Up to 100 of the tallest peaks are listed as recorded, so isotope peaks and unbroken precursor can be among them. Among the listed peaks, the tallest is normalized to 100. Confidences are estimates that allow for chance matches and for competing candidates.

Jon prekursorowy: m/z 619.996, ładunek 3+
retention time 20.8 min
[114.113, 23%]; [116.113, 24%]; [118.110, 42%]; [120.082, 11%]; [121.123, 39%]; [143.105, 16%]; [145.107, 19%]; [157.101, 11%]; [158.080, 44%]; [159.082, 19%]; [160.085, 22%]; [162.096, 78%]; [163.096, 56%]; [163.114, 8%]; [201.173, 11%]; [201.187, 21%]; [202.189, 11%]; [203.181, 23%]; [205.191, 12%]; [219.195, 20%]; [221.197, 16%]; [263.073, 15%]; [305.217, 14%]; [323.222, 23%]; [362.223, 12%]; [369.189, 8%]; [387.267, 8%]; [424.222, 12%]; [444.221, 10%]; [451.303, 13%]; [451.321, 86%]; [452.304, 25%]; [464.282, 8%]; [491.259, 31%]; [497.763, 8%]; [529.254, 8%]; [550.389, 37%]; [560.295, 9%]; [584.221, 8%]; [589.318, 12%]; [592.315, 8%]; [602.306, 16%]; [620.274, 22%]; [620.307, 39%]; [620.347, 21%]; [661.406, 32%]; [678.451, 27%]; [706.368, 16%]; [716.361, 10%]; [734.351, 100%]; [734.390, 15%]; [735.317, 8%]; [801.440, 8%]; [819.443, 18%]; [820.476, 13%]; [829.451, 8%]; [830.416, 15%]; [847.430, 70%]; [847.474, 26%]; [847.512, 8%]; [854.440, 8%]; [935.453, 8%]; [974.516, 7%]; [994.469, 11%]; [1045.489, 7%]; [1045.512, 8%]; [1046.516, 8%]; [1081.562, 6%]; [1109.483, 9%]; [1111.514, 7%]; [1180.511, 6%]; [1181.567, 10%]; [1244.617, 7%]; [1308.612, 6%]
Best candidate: (+304.21)-GEENLM(+15.99)DAQVK(+304.21) 99%
Modifications: an iTRAQ 8-plex tag on the N-terminus, oxidation on M6 and an iTRAQ 8-plex tag on K11
Elemental formula: C64[13C]14H132N20[15N]2O27S
Theoretical neutral mass: 1856.9763 Da
Share of listed intensity explained: 34%
Backbone bonds with an ion: 5 of 10
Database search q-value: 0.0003
Organism: Felis catus
Explained peaks:
mz,ion
114.113,reporter
116.113,reporter
118.110,reporter
305.217,tag ion
451.321,y1
497.763,y6-NH3^2
550.389,y2
592.315,a3
602.306,b3-H2O
678.451,y3
706.368,a4
716.361,b4-H2O
734.351,b4
829.451,b5-H2O
830.416,b5-NH3
847.474,y5-NH3
994.469,b6
1045.512,b7-CH4SO
1046.516,b7-CH4SO 13C
1244.617,b9-CH4SO
1308.612,b9

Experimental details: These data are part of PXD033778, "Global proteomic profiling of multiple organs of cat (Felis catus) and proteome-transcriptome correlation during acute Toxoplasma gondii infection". The sample derives from Felis catus. Recorded for this sample: time: 7 days post-infection. Digestion enzyme: trypsin. Instrument of acquisition: TripleTOF 5600.